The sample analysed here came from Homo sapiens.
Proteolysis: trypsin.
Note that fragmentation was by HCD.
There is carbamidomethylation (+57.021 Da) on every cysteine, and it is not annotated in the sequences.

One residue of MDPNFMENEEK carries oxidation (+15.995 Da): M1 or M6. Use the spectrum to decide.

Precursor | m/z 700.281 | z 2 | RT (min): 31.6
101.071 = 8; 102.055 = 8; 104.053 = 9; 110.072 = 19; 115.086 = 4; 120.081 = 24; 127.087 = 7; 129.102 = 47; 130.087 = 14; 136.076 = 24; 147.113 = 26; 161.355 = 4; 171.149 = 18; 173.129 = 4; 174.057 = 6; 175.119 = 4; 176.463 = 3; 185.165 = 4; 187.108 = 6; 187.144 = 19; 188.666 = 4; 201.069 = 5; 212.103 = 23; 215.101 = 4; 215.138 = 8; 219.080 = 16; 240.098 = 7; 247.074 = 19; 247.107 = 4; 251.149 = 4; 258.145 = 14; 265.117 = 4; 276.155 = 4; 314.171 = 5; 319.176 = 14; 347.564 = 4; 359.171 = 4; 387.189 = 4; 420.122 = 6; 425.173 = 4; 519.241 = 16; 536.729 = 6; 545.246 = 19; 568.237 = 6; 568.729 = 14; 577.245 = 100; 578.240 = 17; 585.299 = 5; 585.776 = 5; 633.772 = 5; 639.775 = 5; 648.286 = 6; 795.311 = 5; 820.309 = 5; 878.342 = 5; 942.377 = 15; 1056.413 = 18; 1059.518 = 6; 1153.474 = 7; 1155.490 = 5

M6 bears the modification, and the peptide is MDPNFM(ox)ENEEK. The assignment to M6 agrees with b2 at 247.074, y9++ at 577.245 and y8 at 1056.413, while the assignment to M1 does not.

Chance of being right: 99%
Interpreted peaks:
* 102.055 = Imm-E
* 104.053 = Imm-M
* 120.081 = Imm-F
* 129.102 = y1-H2O
* 130.087 = y1-NH3
* 147.113 = y1
* 212.103 = int PN
* 219.080 = a2
* 247.074 = b2
* 258.145 = y2-H2O
* 276.155 = y2
* 359.171 = int PNF
* 387.189 = y3-H2O
* 519.241 = y4
* 545.246 = y9-CH4SO++
* 568.237 = y9-H2O++
* 568.729 = y9-NH3++
* 577.245 = y9++
* 648.286 = y5
* 795.311 = y6
* 942.377 = y7
* 1056.413 = y8
* 1153.474 = y9